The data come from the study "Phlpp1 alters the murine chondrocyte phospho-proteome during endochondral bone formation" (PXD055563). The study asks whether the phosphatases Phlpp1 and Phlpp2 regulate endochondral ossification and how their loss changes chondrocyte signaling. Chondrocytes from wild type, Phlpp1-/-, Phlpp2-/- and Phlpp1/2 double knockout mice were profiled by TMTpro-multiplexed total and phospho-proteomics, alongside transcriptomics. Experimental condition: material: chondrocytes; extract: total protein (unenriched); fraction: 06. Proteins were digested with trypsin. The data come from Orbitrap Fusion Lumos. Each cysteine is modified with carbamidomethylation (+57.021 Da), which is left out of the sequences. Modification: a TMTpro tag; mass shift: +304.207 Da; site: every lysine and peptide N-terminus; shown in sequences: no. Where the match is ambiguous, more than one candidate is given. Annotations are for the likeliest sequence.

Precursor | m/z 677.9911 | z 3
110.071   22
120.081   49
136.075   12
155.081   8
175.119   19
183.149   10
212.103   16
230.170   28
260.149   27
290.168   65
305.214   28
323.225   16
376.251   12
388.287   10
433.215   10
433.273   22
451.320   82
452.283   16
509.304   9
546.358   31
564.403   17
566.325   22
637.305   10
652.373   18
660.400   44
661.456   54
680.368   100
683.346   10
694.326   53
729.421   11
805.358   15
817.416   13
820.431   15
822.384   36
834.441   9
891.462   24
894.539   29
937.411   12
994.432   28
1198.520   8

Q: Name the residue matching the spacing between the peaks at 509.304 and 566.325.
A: Here the gap is 57.021, a match for glycine (G) with its residue mass of 57.021.

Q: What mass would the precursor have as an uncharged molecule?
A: M = (m/z − 1.00728) × 3 = 2030.951 Da.

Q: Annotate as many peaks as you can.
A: imm F (120.081) | internal PG (155.081) | y1 (175.119) | internal NP (212.103) | tag ion (305.214) | y4 (433.215) | b1 (452.283) | b2 (509.304) | b3 (566.325) | y6 (637.305) | a4 (652.373) | b4 (680.368) | y7 (694.326) | y8-NH3 (805.358) | b6-NH3 (817.416) | y8 (822.384) | b6 (834.441) | b7 (891.462) | y9 (937.411) | y10 (994.432) | y12 (1198.520)

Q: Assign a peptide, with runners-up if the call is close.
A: FGGNPGGFGN(+0.98)QGGFGNSR - near certain

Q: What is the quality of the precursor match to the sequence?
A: By calculation the m/z is 677.9913, which means an error of -0.2 ppm.

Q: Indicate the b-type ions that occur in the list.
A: b1, b2, b3, b4, b6 and b7.

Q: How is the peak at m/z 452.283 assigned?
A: The ion b1 accounts for m/z 452.283: the first residue (F), charge 1+.

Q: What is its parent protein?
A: TAR DNA-binding protein 43 (Tardbp, Q921F2), residues 276 to 293.